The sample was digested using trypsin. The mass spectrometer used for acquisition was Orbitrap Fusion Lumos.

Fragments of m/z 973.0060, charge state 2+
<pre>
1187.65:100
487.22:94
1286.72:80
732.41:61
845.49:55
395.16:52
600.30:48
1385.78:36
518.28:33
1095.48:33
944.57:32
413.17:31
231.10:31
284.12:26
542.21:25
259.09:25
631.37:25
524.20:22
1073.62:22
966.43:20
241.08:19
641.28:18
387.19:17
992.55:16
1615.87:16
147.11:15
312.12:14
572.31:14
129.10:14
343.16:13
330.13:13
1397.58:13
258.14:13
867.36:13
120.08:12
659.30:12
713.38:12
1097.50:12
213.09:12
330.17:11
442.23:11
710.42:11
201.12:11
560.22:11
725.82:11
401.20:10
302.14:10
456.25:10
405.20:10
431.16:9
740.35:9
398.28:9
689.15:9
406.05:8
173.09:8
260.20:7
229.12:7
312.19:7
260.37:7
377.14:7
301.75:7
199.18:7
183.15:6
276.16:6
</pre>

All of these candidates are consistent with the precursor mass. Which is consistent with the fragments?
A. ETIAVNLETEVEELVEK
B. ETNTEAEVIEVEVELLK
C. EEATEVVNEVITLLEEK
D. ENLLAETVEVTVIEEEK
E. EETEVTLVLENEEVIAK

EEATEVVNEVITLLEEK, choice C.

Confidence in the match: 0.99
Explained peaks: 147.11 y1, 276.16 y2, 405.20 y3, 518.28 y4, 631.37 y5, 732.41 y6, 845.49 y7, 944.57 y8, 1073.62 y9, 1187.65 y10, 1286.72 y11, 1385.78 y12, 1615.87 y14, 259.09 b2, 330.13 b3, 560.22 b5, 129.10 y1-18, 258.14 y2-18, 387.19 y3-18, 241.08 b2-18, 312.12 b3-18, 413.17 b4-18, 542.21 b5-18, 641.28 b6-18, 740.35 b7-18, 231.10 a2, 302.14 a3, 173.09 int(AT), 201.12 int(EV-28), 229.12 int(EV), 330.17 int(TEV), 343.16 int(VNE), 401.20 int(ATEV), 442.23 int(EVVN)